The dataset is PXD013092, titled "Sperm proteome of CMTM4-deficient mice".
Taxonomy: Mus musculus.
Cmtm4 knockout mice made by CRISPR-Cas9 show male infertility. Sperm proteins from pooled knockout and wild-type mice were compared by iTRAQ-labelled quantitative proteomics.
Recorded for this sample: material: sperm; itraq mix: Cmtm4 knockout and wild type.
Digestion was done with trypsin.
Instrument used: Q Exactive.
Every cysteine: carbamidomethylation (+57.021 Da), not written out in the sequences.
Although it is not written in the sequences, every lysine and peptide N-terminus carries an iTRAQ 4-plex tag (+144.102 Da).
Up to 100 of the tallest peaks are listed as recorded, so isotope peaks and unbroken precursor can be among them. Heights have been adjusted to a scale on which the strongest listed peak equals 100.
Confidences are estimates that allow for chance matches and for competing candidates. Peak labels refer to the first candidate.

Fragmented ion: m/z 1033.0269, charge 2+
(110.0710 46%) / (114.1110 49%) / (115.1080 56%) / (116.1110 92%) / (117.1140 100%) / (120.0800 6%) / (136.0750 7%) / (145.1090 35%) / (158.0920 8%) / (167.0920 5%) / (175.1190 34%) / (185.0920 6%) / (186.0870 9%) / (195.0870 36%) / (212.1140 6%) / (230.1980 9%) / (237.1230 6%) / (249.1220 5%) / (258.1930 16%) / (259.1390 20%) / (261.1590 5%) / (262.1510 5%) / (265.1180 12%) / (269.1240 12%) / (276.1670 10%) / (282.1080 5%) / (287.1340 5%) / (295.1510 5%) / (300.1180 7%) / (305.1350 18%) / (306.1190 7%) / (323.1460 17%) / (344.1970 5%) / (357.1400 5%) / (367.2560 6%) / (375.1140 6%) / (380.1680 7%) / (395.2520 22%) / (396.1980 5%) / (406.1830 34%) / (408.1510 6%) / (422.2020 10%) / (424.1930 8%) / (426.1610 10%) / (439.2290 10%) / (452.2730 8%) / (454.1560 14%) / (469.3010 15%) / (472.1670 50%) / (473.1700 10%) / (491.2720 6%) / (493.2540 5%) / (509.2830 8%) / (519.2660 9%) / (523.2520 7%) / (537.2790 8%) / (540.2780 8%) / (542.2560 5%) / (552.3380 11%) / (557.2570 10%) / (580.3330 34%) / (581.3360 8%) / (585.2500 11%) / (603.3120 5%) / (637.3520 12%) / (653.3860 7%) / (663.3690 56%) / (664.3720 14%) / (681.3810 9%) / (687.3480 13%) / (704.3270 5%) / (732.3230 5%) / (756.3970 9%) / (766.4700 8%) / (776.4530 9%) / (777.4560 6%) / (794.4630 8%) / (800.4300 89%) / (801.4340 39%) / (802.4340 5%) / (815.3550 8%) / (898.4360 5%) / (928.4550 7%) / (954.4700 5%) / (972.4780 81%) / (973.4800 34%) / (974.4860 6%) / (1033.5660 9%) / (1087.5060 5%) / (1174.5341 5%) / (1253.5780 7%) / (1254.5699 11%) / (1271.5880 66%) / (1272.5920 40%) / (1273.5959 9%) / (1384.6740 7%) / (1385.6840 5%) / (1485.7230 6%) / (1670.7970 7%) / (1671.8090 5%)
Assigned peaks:
175.1190 → y1+
276.1670 → y2+
439.2290 → y3+
540.2780 → y4+
687.3480 → y5+
800.4300 → y6+
972.4780 → y8+
1087.5060 → y9+
1174.5341 → y10+
1271.5880 → y11+
1384.6740 → y12+
1485.7230 → y13+
1670.7970 → y15+
258.1930 → b1+
395.2520 → b2+
452.2730 → b3+
580.3330 → b4+
681.3810 → b5+
794.4630 → b6+
158.0920 → y1-NH3+
259.1390 → y2-NH3+
422.2020 → y3-NH3+
523.2520 → y4-NH3+
898.4360 → y7-NH3+
954.4700 → y8-H2O+
1253.5780 → y11-H2O+
1254.5699 → y11-NH3+
663.3690 → b5-H2O+
776.4530 → b6-H2O+
230.1980 → a1+
367.2560 → a2+
552.3380 → a4+
653.3860 → a5+
766.4700 → a6+
167.0920 → internal HG-CO
185.0920 → internal PS
186.0870 → internal GQ
195.0870 → internal HG
237.1230 → internal TY-CO
249.1220 → internal FT
261.1590 → internal IF
265.1180 → internal TY
269.1240 → internal GQT-H2O
282.1080 → internal PSD-H2O
287.1340 → internal GQT
300.1180 → internal PSD
323.1460 → internal HGQ
357.1400 → internal PSDG
375.1140 → internal SDGD
424.1930 → internal HGQT
472.1670 → internal PSDGD
585.2500 → internal PSDGDI
110.0710 → imm. H
120.0800 → imm. F
136.0750 → imm. Y
145.1090 → cleaved tag
114.1110 → tag reporter
115.1080 → tag reporter
116.1110 → tag reporter
117.1140 → tag reporter
473.1700 → internal PSDGD M+1
581.3360 → b4+ M+1
664.3720 → b5-H2O+ M+1
777.4560 → b6-H2O+ M+1
801.4340 → y6+ M+1
802.4340 → y6+ M+2
973.4800 → y8+ M+1
974.4860 → y8+ M+2
1272.5920 → y11+ M+1
1273.5959 → y11+ M+2
1385.6840 → y12+ M+1
1671.8090 → y15+ M+1
Peptide: IHGQTIPSDGDIFTYTR (0.99)
Elemental formula: C89[13C]3H141N24[15N]O29
Theoretical neutral mass: 2064.0398 Da
Precursor error: -0.3 ppm
Matched intensity: 85%
Backbone bonds with an ion: 15 of 16
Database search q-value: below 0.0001
Protein match: Aldehyde dehydrogenase 1A1 (Aldh1a1, P24549)
Measured neutral mass: 2064.039 Da
Order taken from the database: G10-D11